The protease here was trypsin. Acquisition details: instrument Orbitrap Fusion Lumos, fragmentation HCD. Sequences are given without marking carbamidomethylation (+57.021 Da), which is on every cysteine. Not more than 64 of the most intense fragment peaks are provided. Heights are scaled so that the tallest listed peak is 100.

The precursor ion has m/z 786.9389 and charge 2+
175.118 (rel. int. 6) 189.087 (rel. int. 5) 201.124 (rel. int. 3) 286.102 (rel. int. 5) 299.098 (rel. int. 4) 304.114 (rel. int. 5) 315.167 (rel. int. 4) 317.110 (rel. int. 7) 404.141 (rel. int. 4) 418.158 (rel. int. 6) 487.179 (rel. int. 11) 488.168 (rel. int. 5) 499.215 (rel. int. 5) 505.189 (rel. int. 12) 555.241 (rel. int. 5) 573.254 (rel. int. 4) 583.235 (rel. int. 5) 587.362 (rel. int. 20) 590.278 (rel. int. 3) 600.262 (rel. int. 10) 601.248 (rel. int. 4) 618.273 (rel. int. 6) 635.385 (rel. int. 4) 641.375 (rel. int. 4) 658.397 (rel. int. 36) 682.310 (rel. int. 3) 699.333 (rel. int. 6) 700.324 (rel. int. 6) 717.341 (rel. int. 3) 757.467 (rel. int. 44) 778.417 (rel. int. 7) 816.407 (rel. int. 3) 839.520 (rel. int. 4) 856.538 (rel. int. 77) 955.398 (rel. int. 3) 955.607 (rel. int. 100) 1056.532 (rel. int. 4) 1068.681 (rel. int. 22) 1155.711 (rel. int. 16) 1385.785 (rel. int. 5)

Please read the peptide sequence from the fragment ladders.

The neutral mass of the precursor (m/z 786.9389, 2+) is 1571.863 Da.

Take water plus a proton (19.018) as the start and read the y series from the C-terminus:
y1 175.118: +156.100 = R
y ion 587.362: +412.244 = a gap, not read here
y ion 658.397: +71.035 = A
y ion 757.467: +99.070 = V
y ion 856.538: +99.071 = V
y ion 955.607: +99.069 = V
y ion 1068.681: +113.074 = L/I
y ion 1155.711: +87.030 = S
Whole peptide (MH+) minus the last y ion: 417.16 = a gap, not read here

b ions, from the N-terminus, starting at a proton (1.007):
b2 189.087: +188.080 = a mass that would fit G + M, or S + T
b3 304.114: +115.027 = D
b4 418.158: +114.044 = N
b5 505.189: +87.031 = S
b6 618.273: +113.084 = L/I
b7 717.341: +99.068 = V
b8 816.407: +99.066 = V

These steps get as far as [188.080 Da]DNSLVVVA[412.244 Da]R, leaving the gaps open. L stands for leucine or isoleucine, which have the same mass.

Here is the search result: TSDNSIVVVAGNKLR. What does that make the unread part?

188.080 = TS (calculated 188.080)
412.244 = GNKL (calculated 412.243)
Peptide mass: 1571.863 Da (calculated).

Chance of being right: 0.99
Explained peaks: y1 (175.118), b2 (189.087), int. SI (201.124), b3-H2O (286.102), int. SDN-H2O (299.098), b3 (304.114), int. NSI (315.167), int. SDN (317.110), int. SDNS (404.141), b4 (418.158), b5-H2O (487.179), b5-NH3 (488.168), b5 (505.189), y5 (587.362), a6 (590.278), b6-H2O (600.262), b6-NH3 (601.248), b6 (618.273), y12^2 (635.385), y6-NH3 (641.375), y6 (658.397), b7-H2O (699.333), b7 (717.341), y7 (757.467), parent-NH3^2 (778.417), b8 (816.407), y8-NH3 (839.520), y8 (856.538), y9 (955.607), y10 (1068.681), y11 (1155.711)